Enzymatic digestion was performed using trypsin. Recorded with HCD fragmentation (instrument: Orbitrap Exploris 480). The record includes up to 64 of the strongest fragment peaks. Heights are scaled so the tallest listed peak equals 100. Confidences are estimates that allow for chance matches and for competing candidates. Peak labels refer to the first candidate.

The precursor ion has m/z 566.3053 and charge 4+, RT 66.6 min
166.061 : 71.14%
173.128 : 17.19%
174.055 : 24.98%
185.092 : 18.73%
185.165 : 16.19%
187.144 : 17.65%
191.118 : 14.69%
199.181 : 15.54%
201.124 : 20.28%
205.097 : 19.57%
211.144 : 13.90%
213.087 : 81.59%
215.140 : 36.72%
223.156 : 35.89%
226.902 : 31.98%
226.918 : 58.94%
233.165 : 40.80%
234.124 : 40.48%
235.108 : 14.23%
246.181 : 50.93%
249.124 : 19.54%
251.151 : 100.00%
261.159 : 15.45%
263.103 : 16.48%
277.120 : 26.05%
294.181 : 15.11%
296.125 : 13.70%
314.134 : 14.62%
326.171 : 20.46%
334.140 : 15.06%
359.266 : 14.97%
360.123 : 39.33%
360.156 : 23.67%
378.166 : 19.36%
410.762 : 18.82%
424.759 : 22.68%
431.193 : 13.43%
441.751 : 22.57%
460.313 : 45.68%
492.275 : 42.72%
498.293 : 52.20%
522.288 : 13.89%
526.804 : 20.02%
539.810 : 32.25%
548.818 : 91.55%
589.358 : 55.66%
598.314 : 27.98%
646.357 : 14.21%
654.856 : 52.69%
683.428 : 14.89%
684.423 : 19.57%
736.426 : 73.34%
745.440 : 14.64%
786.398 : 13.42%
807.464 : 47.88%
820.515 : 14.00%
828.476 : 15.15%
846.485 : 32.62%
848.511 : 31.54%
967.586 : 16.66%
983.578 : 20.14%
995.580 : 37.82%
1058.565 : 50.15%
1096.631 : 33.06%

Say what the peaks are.
246.181 -> y2 +VK, 359.266 -> y3 +I, 460.313 -> y4 +T, 589.358 -> y5 +E, 736.426 -> y6 +F, 807.464 -> y7 +A, 251.151 -> b2 +IH, 848.511 -> b8, 424.759 -> b8++, 995.580 -> b9 +F, 498.293 -> b9++, 1096.631 -> b10 +T, 548.818 -> b10++, 654.856 -> b12++ +PD, 539.810 -> b10-H2O++, 223.156 -> a2, 820.515 -> a8, 967.586 -> a9, 185.092 -> int PD-CO, 187.144 -> int TI-CO, 213.087 -> int PD, 215.140 -> int TI, 233.165 -> int LF-CO, 249.124 -> int FT, 261.159 -> int LF, 277.120 -> int FE, 296.125 -> int TPD-H2O, 314.134 -> int TPD, 360.123 -> int PDM[+15.9949], 360.156 -> int FET-H2O, 378.166 -> int FET

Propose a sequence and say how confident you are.
IHGIRTGLFTPDM[+15.9949]AFETIVK
Assignment confidence: firm

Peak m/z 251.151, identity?
The ion observed at m/z 251.151 is b2. It represents the first 2 residues (IH), charge 1+.

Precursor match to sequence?
That is an error of +1.9 ppm, since the calculated m/z is 566.3042.

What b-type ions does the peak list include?
b2, b8, b9, b10 and b12.

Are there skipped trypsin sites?
The count is 1, after R5.